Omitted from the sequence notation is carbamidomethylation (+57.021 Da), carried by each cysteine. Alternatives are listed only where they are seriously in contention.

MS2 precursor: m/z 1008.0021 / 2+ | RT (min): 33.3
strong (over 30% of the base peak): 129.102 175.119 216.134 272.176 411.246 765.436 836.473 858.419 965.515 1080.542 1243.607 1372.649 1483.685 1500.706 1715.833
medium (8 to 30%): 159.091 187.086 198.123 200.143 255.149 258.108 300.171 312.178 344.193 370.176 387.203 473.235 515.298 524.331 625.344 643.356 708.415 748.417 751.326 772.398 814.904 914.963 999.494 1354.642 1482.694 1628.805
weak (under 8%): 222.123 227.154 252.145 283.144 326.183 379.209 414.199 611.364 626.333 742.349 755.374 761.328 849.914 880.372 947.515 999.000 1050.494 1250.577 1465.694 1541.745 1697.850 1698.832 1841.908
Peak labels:
159.091 → Imm-W
175.119 → y1
198.123 → int SK-H2O
216.134 → int SK
258.108 → int QE
272.176 → a2
300.171 → b2
312.178 → y2
326.183 → int SKQ-H2O
344.193 → int SKQ
387.203 → b3
411.246 → y3
473.235 → int SKQE
515.298 → b4
524.331 → y4
611.364 → y5
625.344 → b5-H2O
626.333 → b5-NH3
643.356 → b5
708.415 → y6
742.349 → y13-NH3²⁺
748.417 → y7-NH3
755.374 → b6-NH3
765.436 → y7
772.398 → b6
814.904 → y14²⁺
836.473 → y8
849.914 → y15-NH3²⁺
858.419 → y15²⁺
914.963 → y16²⁺
965.515 → y9
999.000 → p-H2O²⁺
999.494 → p-NH3²⁺
1050.494 → b8
1080.542 → y10
1243.607 → y11
1250.577 → b10
1354.642 → y12-H2O
1372.649 → y12
1482.694 → y13-H2O
1483.685 → y13-NH3
1500.706 → y13
1628.805 → y14
1715.833 → y15
Sequence: WISKQEYDEAGPSIVHR
Assignment confidence: 99%
Mods: none
Share of listed intensity explained: 86%
Bond coverage: 16 of 16
Residues whose order the peaks leave open: none

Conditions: Source organism: Homo sapiens. Sample details: clinical group: histologically normal; time: fetal; material: heart; extract: basic reversed-phase peptide fractionation; method: basic reversed-phase fractionation, LTQ Orbitrap Elite; fraction: 01. Fragmentation: HCD.